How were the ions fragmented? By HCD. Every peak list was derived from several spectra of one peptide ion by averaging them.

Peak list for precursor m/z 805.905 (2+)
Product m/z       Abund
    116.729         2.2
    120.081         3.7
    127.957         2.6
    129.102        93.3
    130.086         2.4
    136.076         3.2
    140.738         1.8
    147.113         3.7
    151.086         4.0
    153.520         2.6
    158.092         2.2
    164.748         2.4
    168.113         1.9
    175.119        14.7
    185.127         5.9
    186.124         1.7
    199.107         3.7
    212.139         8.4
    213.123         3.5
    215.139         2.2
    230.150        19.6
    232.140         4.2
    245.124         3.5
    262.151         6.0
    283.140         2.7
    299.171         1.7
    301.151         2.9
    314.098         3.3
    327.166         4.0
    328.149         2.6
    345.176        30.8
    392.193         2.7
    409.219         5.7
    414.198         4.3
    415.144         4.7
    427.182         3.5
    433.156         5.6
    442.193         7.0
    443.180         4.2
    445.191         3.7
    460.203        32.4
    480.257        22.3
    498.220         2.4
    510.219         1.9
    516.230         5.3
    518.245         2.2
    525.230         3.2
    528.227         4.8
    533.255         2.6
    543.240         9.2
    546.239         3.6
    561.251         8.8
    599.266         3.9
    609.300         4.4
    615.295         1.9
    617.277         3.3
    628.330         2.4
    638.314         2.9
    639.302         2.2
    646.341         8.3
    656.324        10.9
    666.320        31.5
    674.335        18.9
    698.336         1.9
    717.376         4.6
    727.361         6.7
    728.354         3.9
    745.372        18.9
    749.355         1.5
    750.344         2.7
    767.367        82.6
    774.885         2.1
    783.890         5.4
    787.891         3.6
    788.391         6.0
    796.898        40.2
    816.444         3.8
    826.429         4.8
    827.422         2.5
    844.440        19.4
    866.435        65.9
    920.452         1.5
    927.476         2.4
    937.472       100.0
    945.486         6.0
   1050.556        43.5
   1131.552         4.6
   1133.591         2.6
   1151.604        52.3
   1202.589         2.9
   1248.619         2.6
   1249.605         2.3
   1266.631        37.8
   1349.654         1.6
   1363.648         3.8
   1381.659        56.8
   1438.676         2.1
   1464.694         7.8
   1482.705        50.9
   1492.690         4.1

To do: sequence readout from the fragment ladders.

From precursor m/z 805.905 and charge 2+, the neutral mass comes to 1609.795 Da.

y ions read from the C-terminal end; the starting point is water plus a proton (19.018):
y1 175.119: +156.101 = R
y2 262.151: +87.032 = S
y3 409.219: +147.068 = F
y4 480.257: +71.038 = A
y5 609.300: +129.043 = E
y6 666.320: +57.020 = G
y7 767.367: +101.047 = T
y8 866.435: +99.068 = V
y9 937.472: +71.037 = A
y10 1050.556: +113.084 = L/I
y11 1151.604: +101.048 = T
y12 1266.631: +115.027 = D
y13 1381.659: +115.028 = a gap consistent with D
y14 1482.705: +101.046 = T
Step from the last y ion to MH+: 128.10 = K

b-ion ladder, read starting at the N-terminus, from a single proton (1.007):
b2 230.150: +229.143 = a gap that could be K + T
b3 345.176: +115.026 = a gap consistent with D
b4 460.203: +115.027 = D
b5 561.251: +101.048 = T
b6 674.335: +113.084 = L/I
b7 745.372: +71.037 = A
b8 844.440: +99.068 = V
b9 945.486: +101.046 = T
b 1131.552: +186.066 = a gap that could be W, or A + D, or E + G
b 1202.589: +71.037 = A
b 1349.654: +147.065 = F
Difference between MH+ less water and the last b ion: 243.14 = a gap that could be D + K, or R + S

Combined: KT<115.026>DTLAVTGEAFSR. These steps give only the mass of each gap. Leu and Ile weigh the same, so both are written L.

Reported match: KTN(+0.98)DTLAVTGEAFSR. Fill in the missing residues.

115.026 = N(+0.98) (calculated 115.027)
Whole peptide: calculated 1609.795 Da, measured 1609.795.

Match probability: 0.99
Annotated peaks: 120.081 F immonium, 158.092 y(1)-NH3, 175.119 y(1), 185.127 int(LA), 212.139 b(2)-H2O, 213.123 b(2)-NH3, 215.139 int(TL), 230.150 b(2), 245.124 y(2)-NH3, 262.151 y(2), 327.166 b(3)-H2O, 328.149 b(3)-NH3, 345.176 b(3), 392.193 y(3)-NH3, 409.219 y(3), 433.156 int(TN(+0.98)DT), 442.193 b(4)-H2O, 443.180 b(4)-NH3, 445.191 int(N(+0.98)DTL), 460.203 b(4), 480.257 y(4), 533.255 a(5), 543.240 b(5)-H2O, 561.251 b(5), 609.300 y(5), 646.341 a(6), 656.324 b(6)-H2O, 666.320 y(6), 674.335 b(6), 717.376 a(7), 727.361 b(7)-H2O, 728.354 b(7)-H2O M+1, 745.372 b(7), 749.355 y(7)-H2O, 750.344 y(7)-NH3, 767.367 y(7), 796.898 precursor-H2O++, 816.444 a(8), 826.429 b(8)-H2O, 827.422 b(8)-H2O M+1, 844.440 b(8), 866.435 y(8), 920.452 y(9)-NH3, 927.476 b(9)-H2O, 937.472 y(9), 945.486 b(9), 1050.556 y(10), 1131.552 b(11), 1133.591 y(11)-H2O, 1151.604 y(11), 1202.589 b(12), 1248.619 y(12)-H2O, 1249.605 y(12)-NH3, 1266.631 y(12), 1349.654 b(13), 1363.648 y(13)-H2O, 1381.659 y(13), 1464.694 y(14)-H2O, 1482.705 y(14)